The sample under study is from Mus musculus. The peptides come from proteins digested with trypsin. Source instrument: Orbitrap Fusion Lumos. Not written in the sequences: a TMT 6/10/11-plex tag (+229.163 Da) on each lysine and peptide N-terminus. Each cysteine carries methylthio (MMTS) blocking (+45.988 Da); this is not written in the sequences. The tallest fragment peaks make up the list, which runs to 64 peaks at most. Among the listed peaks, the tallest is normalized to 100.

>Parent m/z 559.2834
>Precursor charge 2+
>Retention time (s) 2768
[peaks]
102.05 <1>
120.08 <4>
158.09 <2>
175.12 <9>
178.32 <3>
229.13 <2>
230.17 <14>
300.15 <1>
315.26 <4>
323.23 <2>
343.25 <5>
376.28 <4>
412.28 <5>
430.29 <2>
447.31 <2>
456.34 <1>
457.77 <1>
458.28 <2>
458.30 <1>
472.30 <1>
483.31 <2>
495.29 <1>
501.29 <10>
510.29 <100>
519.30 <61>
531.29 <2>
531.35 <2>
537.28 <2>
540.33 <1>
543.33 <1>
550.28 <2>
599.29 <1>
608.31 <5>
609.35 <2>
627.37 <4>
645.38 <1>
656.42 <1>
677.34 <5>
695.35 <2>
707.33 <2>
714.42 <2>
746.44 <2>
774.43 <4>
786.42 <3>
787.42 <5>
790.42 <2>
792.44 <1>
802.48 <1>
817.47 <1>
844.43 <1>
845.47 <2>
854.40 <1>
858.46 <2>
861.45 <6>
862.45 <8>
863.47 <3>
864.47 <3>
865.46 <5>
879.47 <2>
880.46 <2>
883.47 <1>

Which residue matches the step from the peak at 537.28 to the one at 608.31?
The difference is 71.03, which corresponds to alanine (A), residue mass 71.04.

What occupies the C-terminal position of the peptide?
Arginine (R).

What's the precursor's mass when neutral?
A neutral mass of 1116.552 Da follows from (m/z − 1.00728) × 2.

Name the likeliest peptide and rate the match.
LS(+79.97)AGSFAR (secure, 99%)

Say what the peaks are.
175.12: y1 | 537.28: y5 | 608.31: y6 | 343.25: b1 | 158.09: y1-17 | 229.13: y2-17 | 677.34: y7-98 | 412.28: b2-98 | 483.31: b3-98 | 540.33: b4-98 | 627.37: b5-98 | 707.33: b5-18 | 774.43: b6-98 | 854.40: b6-18 | 845.47: b7-98 | 315.26: a1 | 510.29: precursor-98^2+ | 550.28: precursor-18^2+ | 120.08: immonium F | 230.17: whole tag

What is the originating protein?
BCL2 like 12 (Bcl2l12, Q9D3J3), residues 157 to 164.

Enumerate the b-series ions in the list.
b1.

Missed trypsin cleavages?
Missed sites: 0.